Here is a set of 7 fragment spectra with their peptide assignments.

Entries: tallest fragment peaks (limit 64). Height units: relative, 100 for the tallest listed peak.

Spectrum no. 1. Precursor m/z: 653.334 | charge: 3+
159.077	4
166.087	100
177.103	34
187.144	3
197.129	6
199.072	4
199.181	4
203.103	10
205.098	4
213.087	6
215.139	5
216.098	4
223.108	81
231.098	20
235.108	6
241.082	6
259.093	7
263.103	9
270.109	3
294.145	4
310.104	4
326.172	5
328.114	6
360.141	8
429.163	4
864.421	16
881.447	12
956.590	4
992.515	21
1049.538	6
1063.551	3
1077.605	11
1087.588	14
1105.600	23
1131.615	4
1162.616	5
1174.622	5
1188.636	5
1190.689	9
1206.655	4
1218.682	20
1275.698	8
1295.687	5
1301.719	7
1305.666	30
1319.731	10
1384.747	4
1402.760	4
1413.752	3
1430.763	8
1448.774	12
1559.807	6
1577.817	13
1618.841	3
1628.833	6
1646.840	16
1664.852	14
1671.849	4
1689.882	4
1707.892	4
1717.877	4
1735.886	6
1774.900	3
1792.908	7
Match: FDTKRSEKILTEESAGF (secure, 99%)
Modified residues: none
Molecular formula: C86H136N22O30
Annotation: int(SA) (159.08), y1+ (166.09), int(LT-CO) (187.14), int(LT-H2O) (197.13), int(TE-CO) (203.10), y2-H2O+ (205.10), int(TE-H2O) (213.09), int(LT) (215.14), int(SAG) (216.10), y2+ (223.11), int(TE) (231.10), a2+ (235.11), int(EE-H2O) (241.08), int(EE) (259.09), b2+ (263.10), y3+ (294.15), int(TEE) (360.14), b7+ (864.42), b8+ (992.52), a9+ (1077.61), b9-H2O+ (1087.59), b9+ (1105.60), a10+ (1190.69), b10+ (1218.68), b11-H2O+ (1301.72), b11+ (1319.73), b12-H2O+ (1430.76), b12+ (1448.77), b13-H2O+ (1559.81), b13+ (1577.82), b14-H2O+ (1646.84), b14+ (1664.85), a15+ (1707.89), b15-H2O+ (1717.88), b15+ (1735.89), b16-H2O+ (1774.90), b16+ (1792.91)

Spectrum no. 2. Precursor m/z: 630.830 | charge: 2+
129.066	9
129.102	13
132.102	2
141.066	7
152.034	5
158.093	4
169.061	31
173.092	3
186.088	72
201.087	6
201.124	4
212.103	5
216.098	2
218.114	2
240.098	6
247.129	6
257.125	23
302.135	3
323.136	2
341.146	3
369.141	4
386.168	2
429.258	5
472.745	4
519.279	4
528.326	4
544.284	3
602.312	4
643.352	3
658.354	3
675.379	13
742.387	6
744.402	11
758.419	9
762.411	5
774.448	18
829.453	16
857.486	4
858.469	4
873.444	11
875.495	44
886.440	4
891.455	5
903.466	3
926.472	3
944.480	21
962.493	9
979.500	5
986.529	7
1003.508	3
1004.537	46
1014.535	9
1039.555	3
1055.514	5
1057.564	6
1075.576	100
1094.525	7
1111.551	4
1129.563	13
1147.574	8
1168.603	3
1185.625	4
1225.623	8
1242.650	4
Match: GQAETVRSGKDL (secure, 99%)
Modified residues: none
Molecular formula: C51H89N17O20
Annotation: y1+ (132.10), a2+ (158.09), b2-NH3+ (169.06), int(AE-CO) (173.09), b2+ (186.09), int(AE) (201.09), int(TV) (201.12), b3-NH3+ (240.10), y2+ (247.13), b3+ (257.13), int(AET) (302.14), b4-NH3+ (369.14), b4+ (386.17), int(RSGK) (429.26), y5+ (519.28), y6-NH3+ (658.35), y6+ (675.38), b7+ (742.39), y7+ (774.45), y8-H2O+ (857.49), y8-NH3+ (858.47), y8+ (875.50), b9+ (886.44), y9-H2O+ (986.53), y9+ (1004.54), b10+ (1014.54), y10-H2O+ (1057.56), y10+ (1075.58), b11-H2O+ (1111.55), b11+ (1129.56), y11-H2O+ (1185.63)

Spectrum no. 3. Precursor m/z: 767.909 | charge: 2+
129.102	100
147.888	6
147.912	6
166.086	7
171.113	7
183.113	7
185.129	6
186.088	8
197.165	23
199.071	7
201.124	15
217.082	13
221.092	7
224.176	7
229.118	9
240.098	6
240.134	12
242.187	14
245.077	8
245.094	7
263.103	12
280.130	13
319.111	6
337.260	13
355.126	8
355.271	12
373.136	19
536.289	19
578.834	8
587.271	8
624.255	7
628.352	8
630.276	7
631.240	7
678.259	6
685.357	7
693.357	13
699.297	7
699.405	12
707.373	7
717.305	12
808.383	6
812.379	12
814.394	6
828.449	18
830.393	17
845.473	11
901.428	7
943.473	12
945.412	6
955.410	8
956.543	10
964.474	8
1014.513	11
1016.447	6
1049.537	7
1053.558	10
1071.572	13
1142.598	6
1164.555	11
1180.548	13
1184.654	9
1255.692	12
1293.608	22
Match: KLLSEGAEKDLANF (secure, 99%)
Modified residues: none
Molecular formula: C68H111N17O23
Annotation: y1+ (166.09), b2-H2O+ (224.18), b2+ (242.19), y2-NH3+ (263.10), y2+ (280.13), b3-H2O+ (337.26), b3+ (355.27), b10++ (536.29), b12++ (628.35), b7+ (699.41), y6+ (707.37), b8+ (828.45), b9+ (956.54), y9+ (964.47), b10-H2O+ (1053.56), b10+ (1071.57), y11+ (1180.55), b11+ (1184.65), b12+ (1255.69)

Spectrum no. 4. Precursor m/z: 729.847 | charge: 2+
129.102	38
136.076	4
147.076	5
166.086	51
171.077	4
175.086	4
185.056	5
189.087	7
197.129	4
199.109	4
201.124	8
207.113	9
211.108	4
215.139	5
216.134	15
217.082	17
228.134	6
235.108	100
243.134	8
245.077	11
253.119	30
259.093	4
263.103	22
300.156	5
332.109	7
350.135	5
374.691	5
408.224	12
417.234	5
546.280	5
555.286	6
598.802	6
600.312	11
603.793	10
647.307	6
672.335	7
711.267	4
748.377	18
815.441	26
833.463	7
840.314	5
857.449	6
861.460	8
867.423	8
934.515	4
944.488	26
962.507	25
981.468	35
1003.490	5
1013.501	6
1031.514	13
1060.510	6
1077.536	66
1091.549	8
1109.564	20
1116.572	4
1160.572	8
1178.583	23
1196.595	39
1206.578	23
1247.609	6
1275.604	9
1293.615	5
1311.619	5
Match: DFSKNRITDESF (secure, 99%)
Modified residues: none
Molecular formula: C63H95N17O23
Annotation: y1+ (166.09), int(TD-CO) (189.09), int(IT-H2O) (197.13), int(IT) (215.14), int(SK) (216.13), int(TD) (217.08), a2+ (235.11), int(DE) (245.08), y2+ (253.12), b2+ (263.10), int(DES) (332.11), b3+ (350.14), b6++ (374.69), y9-H2O++ (546.28), y9++ (555.29), y10++ (598.80), b10++ (603.79), b11++ (647.31), y11++ (672.34), b6+ (748.38), a7+ (833.46), b7+ (861.46), y7+ (867.42), a8+ (934.52), b8-H2O+ (944.49), b8+ (962.51), y8+ (981.47), b9-NH3+ (1060.51), b9+ (1077.54), y9-H2O+ (1091.55), y9+ (1109.56), y10-H2O+ (1178.58), y10+ (1196.60), b10+ (1206.58), b11-H2O+ (1275.60), b11+ (1293.62)

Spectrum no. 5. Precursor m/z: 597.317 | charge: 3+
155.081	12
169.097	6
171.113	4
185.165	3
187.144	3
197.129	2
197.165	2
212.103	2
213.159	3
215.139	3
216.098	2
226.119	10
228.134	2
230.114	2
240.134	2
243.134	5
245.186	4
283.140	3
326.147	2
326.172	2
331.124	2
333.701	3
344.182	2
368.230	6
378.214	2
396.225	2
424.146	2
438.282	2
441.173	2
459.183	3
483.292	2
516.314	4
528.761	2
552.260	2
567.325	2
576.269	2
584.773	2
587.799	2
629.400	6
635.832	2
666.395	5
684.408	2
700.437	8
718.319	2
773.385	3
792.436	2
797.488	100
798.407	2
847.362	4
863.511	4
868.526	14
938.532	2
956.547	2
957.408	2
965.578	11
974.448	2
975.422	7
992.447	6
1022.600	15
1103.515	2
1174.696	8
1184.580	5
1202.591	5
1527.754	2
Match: AGTNDMKEQKVIETLL (secure, 99%)
Modified residues: none
Molecular formula: C76H132N20O27S
Annotation: b3-H2O+ (212.10), b3+ (230.11), y2+ (245.19), b4-H2O+ (326.15), b5-H2O+ (441.17), b5+ (459.18), b10++ (552.26), b7+ (718.32), b14++ (773.39), b8+ (847.36), b9-H2O+ (957.41), b9+ (975.42), b10+ (1103.52), b11-H2O+ (1184.58), b11+ (1202.59), b14-H2O+ (1527.75)

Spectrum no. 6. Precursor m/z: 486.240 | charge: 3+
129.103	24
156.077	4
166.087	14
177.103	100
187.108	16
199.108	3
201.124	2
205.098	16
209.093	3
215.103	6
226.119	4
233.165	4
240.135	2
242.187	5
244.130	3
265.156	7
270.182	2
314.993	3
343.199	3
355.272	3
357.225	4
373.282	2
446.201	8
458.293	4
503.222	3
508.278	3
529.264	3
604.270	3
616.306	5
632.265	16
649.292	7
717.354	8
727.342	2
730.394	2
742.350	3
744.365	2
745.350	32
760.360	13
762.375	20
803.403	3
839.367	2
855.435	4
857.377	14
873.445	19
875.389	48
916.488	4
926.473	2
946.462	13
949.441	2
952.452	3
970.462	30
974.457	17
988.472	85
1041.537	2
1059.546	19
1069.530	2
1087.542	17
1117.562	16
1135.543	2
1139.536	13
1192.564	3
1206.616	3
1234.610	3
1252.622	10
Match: GFISRSDGEKDVF (probable, 90%)
Modified residues: none
Molecular formula: C64H97N17O22
Annotation: y1+ (166.09), a2+ (177.10), b2+ (205.10), y2+ (265.16), int(KDV) (343.20), int(ISR) (357.23), int(SRSD) (446.20), y4+ (508.28), b9+ (949.44), y10+ (1139.54), b11+ (1192.56), y11-H2O+ (1234.61), y11+ (1252.62)

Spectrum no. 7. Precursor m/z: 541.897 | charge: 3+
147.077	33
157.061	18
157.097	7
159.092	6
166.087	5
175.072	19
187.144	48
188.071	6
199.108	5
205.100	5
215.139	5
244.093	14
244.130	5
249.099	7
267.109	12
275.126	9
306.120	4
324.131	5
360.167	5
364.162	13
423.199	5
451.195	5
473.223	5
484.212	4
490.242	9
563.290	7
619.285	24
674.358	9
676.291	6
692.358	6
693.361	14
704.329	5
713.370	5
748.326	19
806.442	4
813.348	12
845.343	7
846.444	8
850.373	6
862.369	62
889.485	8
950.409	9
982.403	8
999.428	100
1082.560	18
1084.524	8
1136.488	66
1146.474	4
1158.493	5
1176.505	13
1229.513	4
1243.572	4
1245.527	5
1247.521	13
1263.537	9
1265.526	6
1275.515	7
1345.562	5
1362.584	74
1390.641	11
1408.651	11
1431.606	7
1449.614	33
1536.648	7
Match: SSSPEHHNEEREW (secure, 99%)
Modified residues: none
Molecular formula: C67H94N22O26
Annotation: a2+ (147.08), b2-H2O+ (157.06), Imm-W (159.09), b2+ (175.07), y1+ (205.10), b3-H2O+ (244.09), int(EH-H2O) (249.10), int(EH) (267.11), int(HH) (275.13), int(PEH) (364.16), int(SPEH) (451.20), y3+ (490.24), y4+ (619.29), y5+ (748.33), y6-NH3+ (845.34), y6+ (862.37), y7-NH3+ (982.40), y7+ (999.43), y8+ (1136.49), y9-H2O+ (1247.52), y9+ (1265.53), y10-NH3+ (1345.56), y10+ (1362.58), y11-H2O+ (1431.61), y11+ (1449.61), y12+ (1536.65)

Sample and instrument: Origin (species): Caenorhabditis elegans. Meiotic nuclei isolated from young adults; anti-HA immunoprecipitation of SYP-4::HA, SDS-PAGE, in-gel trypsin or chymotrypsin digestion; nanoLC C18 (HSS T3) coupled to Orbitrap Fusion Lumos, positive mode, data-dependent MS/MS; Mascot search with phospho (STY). Proteins were proteolysed with chymotrypsin.